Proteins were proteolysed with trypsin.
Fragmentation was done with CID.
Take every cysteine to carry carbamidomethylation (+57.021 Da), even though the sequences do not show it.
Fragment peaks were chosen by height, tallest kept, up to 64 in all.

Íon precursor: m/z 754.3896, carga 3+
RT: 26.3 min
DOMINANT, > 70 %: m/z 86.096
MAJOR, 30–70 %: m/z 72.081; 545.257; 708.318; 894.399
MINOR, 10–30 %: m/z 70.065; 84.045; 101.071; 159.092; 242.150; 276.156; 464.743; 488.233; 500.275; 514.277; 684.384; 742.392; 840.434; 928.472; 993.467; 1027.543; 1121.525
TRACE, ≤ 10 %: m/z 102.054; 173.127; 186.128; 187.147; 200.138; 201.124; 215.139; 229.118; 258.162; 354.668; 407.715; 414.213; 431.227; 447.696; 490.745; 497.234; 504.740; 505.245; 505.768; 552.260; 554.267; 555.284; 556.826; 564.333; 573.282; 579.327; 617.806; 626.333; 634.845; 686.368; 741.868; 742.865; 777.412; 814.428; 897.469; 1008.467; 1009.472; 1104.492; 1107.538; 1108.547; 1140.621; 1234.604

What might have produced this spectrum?
LDKDTLQNVLQVWYGPDEK (0.99)

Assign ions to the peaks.
y2 = 276.156, y4 = 488.233, y5 = 545.257, y6 = 708.318, y6^2 = 354.668, y7 = 894.399, y7^2 = 447.696, y8 = 993.467, y8^2 = 497.234, y9 = 1121.525, y10 = 1234.604, y10^2 = 617.806, b2 = 229.118, b5 = 573.282, b6 = 686.368, b7 = 814.428, b7^2 = 407.715, b8 = 928.472, b8^2 = 464.743, b9 = 1027.543, b9^2 = 514.277, b10 = 1140.621, b11^2 = 634.845, b12^2 = 684.384, b13^2 = 777.412, y9-NH3 = 1104.492, y9-H2O^2 = 552.260, b5-H2O = 555.284, b9-NH3^2 = 505.768, b11-NH3^2 = 626.333, a2 = 201.124, int. TL = 215.139, int. LQ = 242.150, int. QVW = 414.213, imm. P = 70.065, imm. V = 72.081, imm. E-H2O = 84.045, imm. L/I = 86.096, imm. Q = 101.071, imm. E = 102.054, imm. W = 159.092

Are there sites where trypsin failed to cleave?
Number missed: 1, directly after K3.

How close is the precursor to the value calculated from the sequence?
Calculated m/z 754.3865 implies an error of +4.2 ppm.

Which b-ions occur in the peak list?
b2, b5, b6, b7, b8, b9, b10, b11, b12 and b13.